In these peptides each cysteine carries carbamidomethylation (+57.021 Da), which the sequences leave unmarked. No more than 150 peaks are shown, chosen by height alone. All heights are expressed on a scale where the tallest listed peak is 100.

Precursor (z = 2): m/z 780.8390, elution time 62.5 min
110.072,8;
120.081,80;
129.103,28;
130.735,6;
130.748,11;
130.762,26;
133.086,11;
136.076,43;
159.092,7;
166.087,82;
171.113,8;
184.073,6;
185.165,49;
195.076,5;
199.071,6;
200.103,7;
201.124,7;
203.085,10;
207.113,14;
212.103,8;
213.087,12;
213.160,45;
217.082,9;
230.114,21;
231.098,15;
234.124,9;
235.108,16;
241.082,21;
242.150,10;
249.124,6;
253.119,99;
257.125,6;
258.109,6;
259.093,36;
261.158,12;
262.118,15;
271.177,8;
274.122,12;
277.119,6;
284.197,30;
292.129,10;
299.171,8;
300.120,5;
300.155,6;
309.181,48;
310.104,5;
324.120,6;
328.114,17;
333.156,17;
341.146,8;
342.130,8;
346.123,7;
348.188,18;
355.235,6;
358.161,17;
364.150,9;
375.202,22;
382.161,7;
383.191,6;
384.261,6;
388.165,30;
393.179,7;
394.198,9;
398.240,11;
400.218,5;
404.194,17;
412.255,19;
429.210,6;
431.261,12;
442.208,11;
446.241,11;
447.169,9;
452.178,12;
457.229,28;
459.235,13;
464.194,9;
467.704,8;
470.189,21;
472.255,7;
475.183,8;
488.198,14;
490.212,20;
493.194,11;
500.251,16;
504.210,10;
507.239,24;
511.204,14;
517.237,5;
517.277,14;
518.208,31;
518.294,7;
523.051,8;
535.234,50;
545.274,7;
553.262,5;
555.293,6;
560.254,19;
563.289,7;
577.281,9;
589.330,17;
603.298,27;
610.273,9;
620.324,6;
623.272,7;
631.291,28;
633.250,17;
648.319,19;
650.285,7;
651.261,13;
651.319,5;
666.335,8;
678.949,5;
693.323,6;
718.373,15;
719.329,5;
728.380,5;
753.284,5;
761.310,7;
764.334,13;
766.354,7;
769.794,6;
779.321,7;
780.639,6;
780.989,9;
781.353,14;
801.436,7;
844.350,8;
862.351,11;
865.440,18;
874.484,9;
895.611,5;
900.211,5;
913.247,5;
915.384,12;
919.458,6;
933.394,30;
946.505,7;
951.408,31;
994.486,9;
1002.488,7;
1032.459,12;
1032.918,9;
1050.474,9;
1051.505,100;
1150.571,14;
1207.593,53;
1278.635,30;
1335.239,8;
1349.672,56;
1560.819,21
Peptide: EETQYQTAVEESF [0.99]
Modified residues: none; Calculated mass: 1559.6627 Da; Precursor error: +0.4 ppm; Matched intensity: 29%; Taxon: Homo sapiens; Residues whose order the peaks leave open: T3-Q4, Q6-A8
Annotated peaks: {"166.087": "y1", "253.119": "y2", "382.161": "y3", "511.204": "y4", "610.273": "y5", "259.093": "b2", "488.198": "b4", "651.261": "b5", "951.408": "b8", "1050.474": "b9", "235.108": "y2-18", "364.150": "y3-18", "493.194": "y4-18", "241.082": "b2-18", "342.130": "b3-18", "470.189": "b4-18", "633.250": "b5-18", "761.310": "b6-18", "862.351": "b7-18", "933.394": "b8-18", "1032.459": "b9-18", "231.098": "a2", "623.272": "a5", "300.155": "AVE internal", "328.114": "EES-18 internal", "346.123": "EES internal", "358.161": "VEE internal", "393.179": "TQY internal", "400.218": "QTAV internal", "120.081": "Imm-F", "136.076": "Imm-Y"}
Probably co-isolated: IVAAGVGEFEAGISKN [z=2] - b2 213.160, y2 261.158, b3 284.197, y3 348.188, b4 355.235, b5 412.255, y5 518.294, y6 589.330, y7 718.373, y8 865.440, y9 994.486, y10 1051.505, y11 1150.571, y12 1207.593, y13 1278.635, y14 1349.672

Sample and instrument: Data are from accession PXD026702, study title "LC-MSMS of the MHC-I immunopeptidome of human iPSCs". The biological material was derived from Homo sapiens. Note that the peptides were measured with no protease digestion. Spectra from Q Exactive HF.